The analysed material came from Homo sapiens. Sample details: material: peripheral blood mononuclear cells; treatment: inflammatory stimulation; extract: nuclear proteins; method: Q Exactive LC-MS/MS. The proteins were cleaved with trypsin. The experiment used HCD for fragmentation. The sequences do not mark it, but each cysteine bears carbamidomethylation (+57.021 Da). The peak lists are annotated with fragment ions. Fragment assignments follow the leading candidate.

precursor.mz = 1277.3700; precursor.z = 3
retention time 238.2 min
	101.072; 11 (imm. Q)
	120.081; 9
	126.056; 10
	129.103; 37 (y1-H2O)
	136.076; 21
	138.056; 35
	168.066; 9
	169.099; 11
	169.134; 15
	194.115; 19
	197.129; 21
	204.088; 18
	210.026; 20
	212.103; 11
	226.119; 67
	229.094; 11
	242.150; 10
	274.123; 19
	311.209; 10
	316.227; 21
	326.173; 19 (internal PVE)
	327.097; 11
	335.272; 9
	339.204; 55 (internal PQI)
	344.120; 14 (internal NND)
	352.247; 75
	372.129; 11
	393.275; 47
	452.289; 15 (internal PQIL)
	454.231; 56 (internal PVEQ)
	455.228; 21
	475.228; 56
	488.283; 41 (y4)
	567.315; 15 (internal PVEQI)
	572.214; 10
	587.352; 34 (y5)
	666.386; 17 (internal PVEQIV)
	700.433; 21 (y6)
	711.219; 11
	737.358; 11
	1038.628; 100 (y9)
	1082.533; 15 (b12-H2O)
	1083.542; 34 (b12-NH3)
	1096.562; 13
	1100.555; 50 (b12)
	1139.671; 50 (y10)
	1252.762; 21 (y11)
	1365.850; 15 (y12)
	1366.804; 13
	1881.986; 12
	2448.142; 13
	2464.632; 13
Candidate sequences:
- VTGISGATAENVPVEQIVENNDIIILTPQILVNNLK picked at isotope +1: tentative, 55%
Measured neutral mass: 3829.088 Da (M+1 peak)